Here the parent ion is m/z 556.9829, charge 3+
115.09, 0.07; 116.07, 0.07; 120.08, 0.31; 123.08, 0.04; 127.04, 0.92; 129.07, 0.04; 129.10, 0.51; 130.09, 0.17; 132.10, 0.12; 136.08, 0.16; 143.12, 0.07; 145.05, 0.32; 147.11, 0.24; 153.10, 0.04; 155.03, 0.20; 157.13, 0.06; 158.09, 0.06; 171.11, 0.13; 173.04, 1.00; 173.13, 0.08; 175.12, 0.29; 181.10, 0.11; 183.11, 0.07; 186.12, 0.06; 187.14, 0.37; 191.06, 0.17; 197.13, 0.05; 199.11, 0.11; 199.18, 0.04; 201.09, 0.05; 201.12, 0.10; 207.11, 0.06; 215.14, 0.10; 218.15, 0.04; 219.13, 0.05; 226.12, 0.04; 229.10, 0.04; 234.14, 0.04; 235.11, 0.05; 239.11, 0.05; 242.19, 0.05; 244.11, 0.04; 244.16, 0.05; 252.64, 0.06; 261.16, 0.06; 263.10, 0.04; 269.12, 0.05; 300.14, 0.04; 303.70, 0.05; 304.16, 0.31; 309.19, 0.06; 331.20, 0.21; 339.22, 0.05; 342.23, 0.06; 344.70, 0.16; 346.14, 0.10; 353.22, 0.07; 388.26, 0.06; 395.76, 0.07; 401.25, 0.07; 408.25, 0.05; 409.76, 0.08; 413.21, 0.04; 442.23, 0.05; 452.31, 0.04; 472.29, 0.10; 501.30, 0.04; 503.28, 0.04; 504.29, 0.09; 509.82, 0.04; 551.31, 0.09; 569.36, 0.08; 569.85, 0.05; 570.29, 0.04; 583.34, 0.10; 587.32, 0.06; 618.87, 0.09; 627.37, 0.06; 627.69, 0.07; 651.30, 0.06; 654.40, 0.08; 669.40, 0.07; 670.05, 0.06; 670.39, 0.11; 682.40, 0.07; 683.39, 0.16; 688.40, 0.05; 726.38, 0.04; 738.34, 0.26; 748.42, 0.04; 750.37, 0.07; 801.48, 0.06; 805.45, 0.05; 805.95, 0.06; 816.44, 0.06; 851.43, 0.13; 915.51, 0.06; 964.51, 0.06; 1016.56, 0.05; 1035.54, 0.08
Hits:
- RARHIALISFAEER [99%]
Chemical formula: C73H121N25O20
Monoisotopic mass: 1667.9220 Da
Intensity explained: 25%
Protein match: Small ribosomal subunit protein bS18 (rpsR, A0A0K2G8B0)
Protein positions: 67-80
Organism: Nitrospira moscoviensis
Residues the ladder does not order: R1-H4
Fragment ions: y(1) 175.12, y(2) 304.16, y(5) 651.30, y(6) 738.34, y(7) 851.43, y(8) 964.51, y(9) 1035.54, b(4)++ 261.16, b(6)++ 353.22, b(7)++ 409.76, b(9)++ 509.82, b(10)++ 583.34, b(11)++ 618.87, b(12)++ 683.39, y(1)-NH3 158.09, y(4)-NH3++ 244.11, b(4)-NH3++ 252.64, b(5)-NH3++ 309.19, b(6)-NH3 688.40, b(6)-NH3++ 344.70, b(7)-NH3 801.48, b(7)-NH3++ 401.25, b(9)-NH3++ 501.30, p-NH3+++ 551.31, F immonium 120.08
Another precursor seems to contribute: PTVDVVDLQK (2+), giving y(1) 147.11, b(2) 199.11, y(3) 388.26, b(4) 413.21, y(4) 503.28, y(7) 816.44, y(8) 915.51, y(9) 1016.56

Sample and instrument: Species of origin: Nitrospira moscoviensis. Sample details: strain: M-1; genome: NZ_CP011801.1; material: cells; medium: NOB mineral salts medium with nitrite; setting: membrane bioreactor, steady state; extract: membrane protein fraction (DDM solubilised). Proteins were digested with trypsin. Spectrometer: Q Exactive.